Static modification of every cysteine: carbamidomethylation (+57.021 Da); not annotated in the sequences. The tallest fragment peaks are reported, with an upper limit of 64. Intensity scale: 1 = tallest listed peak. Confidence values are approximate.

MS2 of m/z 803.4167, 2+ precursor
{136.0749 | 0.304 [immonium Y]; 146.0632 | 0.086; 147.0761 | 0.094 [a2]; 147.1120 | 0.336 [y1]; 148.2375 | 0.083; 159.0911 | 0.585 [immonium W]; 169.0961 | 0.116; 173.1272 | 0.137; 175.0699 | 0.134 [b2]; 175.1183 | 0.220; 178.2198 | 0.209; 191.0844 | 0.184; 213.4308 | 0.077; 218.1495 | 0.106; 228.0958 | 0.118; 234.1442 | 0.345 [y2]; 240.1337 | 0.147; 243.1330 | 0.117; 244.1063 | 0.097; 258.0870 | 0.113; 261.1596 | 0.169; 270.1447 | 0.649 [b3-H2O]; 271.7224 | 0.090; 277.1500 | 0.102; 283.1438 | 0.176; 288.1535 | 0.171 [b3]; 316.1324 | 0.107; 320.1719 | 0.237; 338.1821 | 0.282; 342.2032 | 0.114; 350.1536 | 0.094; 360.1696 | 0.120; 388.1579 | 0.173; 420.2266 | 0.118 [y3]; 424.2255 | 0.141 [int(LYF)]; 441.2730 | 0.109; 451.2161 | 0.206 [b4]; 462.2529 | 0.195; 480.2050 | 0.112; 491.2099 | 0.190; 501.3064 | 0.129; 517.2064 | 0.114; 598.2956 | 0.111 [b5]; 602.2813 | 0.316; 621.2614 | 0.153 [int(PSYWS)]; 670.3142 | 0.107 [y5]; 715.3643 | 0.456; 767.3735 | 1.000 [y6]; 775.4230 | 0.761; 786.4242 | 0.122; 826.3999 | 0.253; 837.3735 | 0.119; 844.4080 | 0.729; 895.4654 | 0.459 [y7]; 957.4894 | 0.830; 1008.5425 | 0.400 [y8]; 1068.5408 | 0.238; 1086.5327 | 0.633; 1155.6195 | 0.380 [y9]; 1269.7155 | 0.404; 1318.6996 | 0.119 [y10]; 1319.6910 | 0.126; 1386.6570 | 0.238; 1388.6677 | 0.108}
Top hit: SSLYFLKPSYWSK - very high
Modifications: none
Chemical formula: C79H112N16O20
Theoretical neutral mass: 1604.8239 Da
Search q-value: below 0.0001
Protein: Cholesterol transporter ABCA5 (ABCA5, Q8WWZ7)
Protein positions: 430-442
Residues whose order the peaks leave open: S9-Y10

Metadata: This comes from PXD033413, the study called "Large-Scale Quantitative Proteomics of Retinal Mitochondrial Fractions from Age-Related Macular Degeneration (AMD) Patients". Species of origin: Homo sapiens. Conditions of this sample: material: retinal pigment epithelium, organelle-enriched fraction; clinical group: no AMD (Minnesota Grading System stage 1). Protein cleavage by trypsin. Acquired on Orbitrap Fusion Lumos.